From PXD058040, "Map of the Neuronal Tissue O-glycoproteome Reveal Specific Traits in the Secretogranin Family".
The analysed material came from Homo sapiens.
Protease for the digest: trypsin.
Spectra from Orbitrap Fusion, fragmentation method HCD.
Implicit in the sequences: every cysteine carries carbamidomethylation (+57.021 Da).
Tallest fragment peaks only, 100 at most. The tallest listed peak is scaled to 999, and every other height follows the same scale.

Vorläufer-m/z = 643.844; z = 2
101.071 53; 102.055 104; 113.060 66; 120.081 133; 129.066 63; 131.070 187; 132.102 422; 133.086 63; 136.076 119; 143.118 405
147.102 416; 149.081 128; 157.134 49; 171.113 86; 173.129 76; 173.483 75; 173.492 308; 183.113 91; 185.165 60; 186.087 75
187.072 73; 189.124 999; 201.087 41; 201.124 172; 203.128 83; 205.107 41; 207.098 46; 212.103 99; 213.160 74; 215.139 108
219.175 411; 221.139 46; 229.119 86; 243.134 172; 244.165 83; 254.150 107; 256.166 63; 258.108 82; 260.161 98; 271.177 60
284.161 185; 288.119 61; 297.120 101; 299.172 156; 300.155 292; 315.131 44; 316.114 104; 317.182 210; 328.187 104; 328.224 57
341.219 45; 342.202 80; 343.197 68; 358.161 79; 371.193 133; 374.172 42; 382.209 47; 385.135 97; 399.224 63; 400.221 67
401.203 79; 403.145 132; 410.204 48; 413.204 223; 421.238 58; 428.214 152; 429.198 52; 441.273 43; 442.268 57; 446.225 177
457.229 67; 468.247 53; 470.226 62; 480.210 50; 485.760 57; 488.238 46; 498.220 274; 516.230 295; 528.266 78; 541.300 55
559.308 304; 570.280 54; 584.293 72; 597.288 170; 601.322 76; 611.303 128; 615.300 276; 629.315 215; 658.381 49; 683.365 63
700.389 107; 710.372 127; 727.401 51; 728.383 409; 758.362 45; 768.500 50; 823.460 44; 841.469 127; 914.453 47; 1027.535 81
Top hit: LSAEDLVLEGAGL
Probability: 99%
Other possibilities: none
Modifications: none; Elemental formula: C56H95N13O21; Monoisotopic mass: 1285.6765 Da; Share of listed intensity explained: 54%; Backbone bonds with an ion: 10 of 12; Source protein: Laminin subunit gamma-1 (LAMC1, P11047); Residues: 590-602; Species: Homo sapiens; Measured neutral mass: 1285.673 Da
Identified fragments: 102.055 is immonium E; 132.102 is y1; 171.113 is y2-H2O; 173.129 is a2; 183.113 is b2-H2O; 186.087 is internal GAG; 189.124 is y2; 201.124 is b2; 244.165 is a3; 254.150 is b3-H2O; 258.108 is internal EGA; 260.161 is y3; 288.119 is internal SAE; 299.172 is y4-H2O; 300.155 is internal LEG; 315.131 is internal EGAG; 316.114 is internal AED; 317.182 is y4; 328.187 is internal DLV; 342.202 is internal VLE; 358.161 is internal EDL; 371.193 is internal LEGA; 399.224 is internal VLEG; 401.203 is b4; 403.145 is internal SAED; 428.214 is y5-H2O; 429.198 is internal AEDL; 441.273 is internal DLVL; 446.225 is y5; 457.229 is internal EDLV; 488.238 is a5; 498.220 is b5-H2O; 516.230 is b5; 541.300 is y6-H2O; 559.308 is y6; 601.322 is a6; 611.303 is b6-H2O; 629.315 is b6; 658.381 is y7; 700.389 is a7; 710.372 is b7-H2O; 728.383 is b7; 823.460 is b8-H2O; 841.469 is b8; 1027.535 is b10